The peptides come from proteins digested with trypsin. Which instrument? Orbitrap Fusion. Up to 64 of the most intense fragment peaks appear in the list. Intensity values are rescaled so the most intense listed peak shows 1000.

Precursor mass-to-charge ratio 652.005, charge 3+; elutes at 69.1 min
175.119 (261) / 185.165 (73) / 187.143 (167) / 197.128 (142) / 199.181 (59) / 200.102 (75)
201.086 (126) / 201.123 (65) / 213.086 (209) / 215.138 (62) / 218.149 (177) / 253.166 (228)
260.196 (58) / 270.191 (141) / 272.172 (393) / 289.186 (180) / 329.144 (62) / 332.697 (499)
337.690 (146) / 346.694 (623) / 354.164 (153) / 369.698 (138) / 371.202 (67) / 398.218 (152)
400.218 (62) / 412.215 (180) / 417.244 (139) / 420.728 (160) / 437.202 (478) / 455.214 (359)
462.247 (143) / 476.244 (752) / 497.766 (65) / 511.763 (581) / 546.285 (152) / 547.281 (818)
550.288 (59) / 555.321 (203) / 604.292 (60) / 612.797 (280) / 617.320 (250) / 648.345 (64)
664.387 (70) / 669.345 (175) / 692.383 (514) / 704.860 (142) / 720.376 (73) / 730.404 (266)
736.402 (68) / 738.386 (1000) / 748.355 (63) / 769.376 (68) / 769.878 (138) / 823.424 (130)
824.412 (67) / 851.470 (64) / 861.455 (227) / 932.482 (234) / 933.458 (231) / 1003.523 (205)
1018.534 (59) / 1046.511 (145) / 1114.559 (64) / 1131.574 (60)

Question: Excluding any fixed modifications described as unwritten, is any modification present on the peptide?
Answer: Modifications to report: none.

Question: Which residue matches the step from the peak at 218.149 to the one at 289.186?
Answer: They sit 71.037 apart, and that matches alanine (A) (residue mass 71.037).

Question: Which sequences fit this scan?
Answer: LRPSTHMQAAMLAEQAAK (confidence 99%)

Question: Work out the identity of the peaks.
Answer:
* 175.119 = b3-H2O++
* 200.102 = int QA
* 201.086 = int AE
* 201.123 = y2-NH3
* 218.149 = y2
* 253.166 = b2-NH3
* 270.191 = b2
* 289.186 = y3
* 329.144 = int AEQ
* 337.690 = b6-H2O++
* 346.694 = b6++
* 400.218 = y4-NH3
* 412.215 = b7++
* 417.244 = y4
* 476.244 = b8++
* 511.763 = b9++
* 546.285 = y5
* 547.281 = b10++
* 555.321 = b5
* 604.292 = b11-NH3++
* 612.797 = b11++
* 617.320 = y6
* 664.387 = a6
* 669.345 = b12++
* 692.383 = b6
* 704.860 = b13++
* 730.404 = y7
* 769.376 = b14++
* 823.424 = b7
* 824.412 = b15-H2O++
* 861.455 = y8
* 932.482 = y9
* 933.458 = b8-H2O
* 1003.523 = y10
* 1114.559 = y11-NH3
* 1131.574 = y11

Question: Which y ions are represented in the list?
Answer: y2, y3, y4, y5, y6, y7, y8, y9, y10 and y11.

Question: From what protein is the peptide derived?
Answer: Branched-chain amino acid ABC transporter, periplasmic substrate-binding protein (SPO0825, Q5LV77, Ruegeria pomeroyi), residues 178 to 195.

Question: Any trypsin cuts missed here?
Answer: Count: 0.